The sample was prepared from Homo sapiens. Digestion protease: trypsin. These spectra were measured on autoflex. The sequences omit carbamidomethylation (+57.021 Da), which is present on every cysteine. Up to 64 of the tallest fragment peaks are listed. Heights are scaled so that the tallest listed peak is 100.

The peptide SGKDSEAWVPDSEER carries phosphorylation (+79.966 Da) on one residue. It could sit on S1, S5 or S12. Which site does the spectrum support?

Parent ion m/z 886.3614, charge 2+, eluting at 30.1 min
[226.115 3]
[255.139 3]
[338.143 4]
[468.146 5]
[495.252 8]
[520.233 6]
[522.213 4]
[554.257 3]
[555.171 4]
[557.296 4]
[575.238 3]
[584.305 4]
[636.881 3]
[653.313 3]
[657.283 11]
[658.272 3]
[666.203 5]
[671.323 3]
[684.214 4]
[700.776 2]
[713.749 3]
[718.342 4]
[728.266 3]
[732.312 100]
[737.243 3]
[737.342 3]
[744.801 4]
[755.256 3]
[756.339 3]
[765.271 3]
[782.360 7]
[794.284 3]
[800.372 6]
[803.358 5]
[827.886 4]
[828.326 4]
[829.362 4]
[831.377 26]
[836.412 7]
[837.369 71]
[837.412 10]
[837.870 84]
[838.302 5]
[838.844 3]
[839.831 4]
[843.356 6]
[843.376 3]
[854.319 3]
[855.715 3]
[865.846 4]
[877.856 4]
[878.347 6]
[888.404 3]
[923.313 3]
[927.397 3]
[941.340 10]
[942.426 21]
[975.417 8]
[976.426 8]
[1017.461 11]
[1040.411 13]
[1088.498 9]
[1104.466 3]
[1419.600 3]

Take b4 at 468.146 and y12 at 1419.600: this evidence fits S1 and not S5. Evidence: y6 at 732.312, y7 at 831.377 and b9 at 1040.411. Fits S1. Does not fit S12. The answer is S1, corresponding to S[+79.9663]GKDSEAWVPDSEER.

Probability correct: 98%
Peaks accounted for: 255.139 b3-H3PO4, 468.146 b4, 520.233 y4, 555.171 b5, 657.283 b7-H3PO4, 666.203 b6-H2O, 684.214 b6, 732.312 y6, 737.243 b7-H2O, 755.256 b7, 831.377 y7, 837.369 precursor-H3PO4++, 837.870 precursor-H3PO4++ isotope, 843.356 b8-H3PO4, 877.856 precursor-NH3++, 923.313 b8-H2O, 941.340 b8, 942.426 b9-H3PO4, 1017.461 y8, 1040.411 b9, 1088.498 y9, 1419.600 y12